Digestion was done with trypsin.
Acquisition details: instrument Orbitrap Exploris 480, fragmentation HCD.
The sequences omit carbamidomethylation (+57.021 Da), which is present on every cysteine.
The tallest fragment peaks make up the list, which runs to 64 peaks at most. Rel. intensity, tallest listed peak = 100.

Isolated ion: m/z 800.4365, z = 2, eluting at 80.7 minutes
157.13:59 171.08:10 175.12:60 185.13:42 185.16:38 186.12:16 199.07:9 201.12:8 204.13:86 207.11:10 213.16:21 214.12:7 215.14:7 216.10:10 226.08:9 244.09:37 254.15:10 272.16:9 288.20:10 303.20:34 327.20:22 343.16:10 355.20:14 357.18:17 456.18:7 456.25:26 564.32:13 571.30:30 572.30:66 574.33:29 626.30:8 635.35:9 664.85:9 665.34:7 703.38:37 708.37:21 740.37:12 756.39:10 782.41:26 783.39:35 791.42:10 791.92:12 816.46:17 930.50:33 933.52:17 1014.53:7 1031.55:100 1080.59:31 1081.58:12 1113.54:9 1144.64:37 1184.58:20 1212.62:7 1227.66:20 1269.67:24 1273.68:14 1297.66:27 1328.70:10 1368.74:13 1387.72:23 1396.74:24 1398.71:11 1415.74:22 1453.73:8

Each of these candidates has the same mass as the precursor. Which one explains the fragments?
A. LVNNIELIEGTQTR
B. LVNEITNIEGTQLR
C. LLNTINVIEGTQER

Answer B: LVNEITNIEGTQLR.

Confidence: 0.99
Identified fragments: 175.12 [y1] | 185.16 [a2] | 213.16 [b2] | 288.20 [y2] | 327.20 [b3] | 343.16 [internal VNE] | 357.18 [internal NEI] | 456.25 [b4] | 574.33 [y5] | 703.38 [y6] | 816.46 [y7] | 930.50 [y8] | 1014.53 [y9-NH3] | 1031.55 [y9] | 1144.64 [y10] | 1273.68 [y11] | 1387.72 [y12]